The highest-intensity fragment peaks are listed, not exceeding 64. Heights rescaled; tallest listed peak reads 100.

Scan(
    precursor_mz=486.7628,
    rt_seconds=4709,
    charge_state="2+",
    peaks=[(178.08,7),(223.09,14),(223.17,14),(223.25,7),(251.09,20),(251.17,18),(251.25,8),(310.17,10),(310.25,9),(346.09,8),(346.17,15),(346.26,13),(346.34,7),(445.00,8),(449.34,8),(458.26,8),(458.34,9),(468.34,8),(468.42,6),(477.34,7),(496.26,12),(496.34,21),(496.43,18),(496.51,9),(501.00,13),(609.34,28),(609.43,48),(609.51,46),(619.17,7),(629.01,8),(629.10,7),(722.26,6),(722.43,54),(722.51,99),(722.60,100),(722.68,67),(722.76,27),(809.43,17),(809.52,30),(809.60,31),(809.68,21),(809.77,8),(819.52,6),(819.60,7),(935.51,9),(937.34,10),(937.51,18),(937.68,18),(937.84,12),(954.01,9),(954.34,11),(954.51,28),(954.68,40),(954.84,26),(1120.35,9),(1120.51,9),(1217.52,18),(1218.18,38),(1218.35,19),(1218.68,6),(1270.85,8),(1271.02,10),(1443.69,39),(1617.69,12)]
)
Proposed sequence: YSLLWYK, 90%
Chemical formula: C50H69N9O11; Mass error: -0.6 ppm; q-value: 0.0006; Measured neutral mass: 971.511 Da; Specificity: one end was not made by the enzyme
Fragment annotation: 223.09: a2; 251.09: b2; 310.17: y2; 346.17: b3-H2O; 449.34: a4; 477.34: b4; 496.34: y3; 609.43: y4; 722.60: y5; 809.60: y6

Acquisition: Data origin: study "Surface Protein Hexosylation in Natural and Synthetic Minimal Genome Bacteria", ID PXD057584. Species listed for the study: Mycoplasmoides genitalium G37 and Mycoplasma mycoides subsp. capri str. GM12. The study tests whether the surface protein hexosylation system, which uses hexoses cleaved from exogenous oligosaccharides, is conserved in minimal-genome mycoplasmas, including the synthetic minimal bacterium JCVI-Syn3A. Membrane-enriched proteins were digested and analysed by LC-MS/MS to find hexosylated peptides and sites. Sample details: strain: JCVI-Syn3A; material: membrane-enriched cell fraction; genotype: synthetic minimal genome; medium: SP4 medium with 3 mg/mL maltose; time: stationary phase; extract: trypsin/Lys-C digest, C18 cleanup. The digestion used trypsin. Instrument = LTQ Orbitrap Velos Pro. MS2 resolution: low (0.5 m/z tolerance).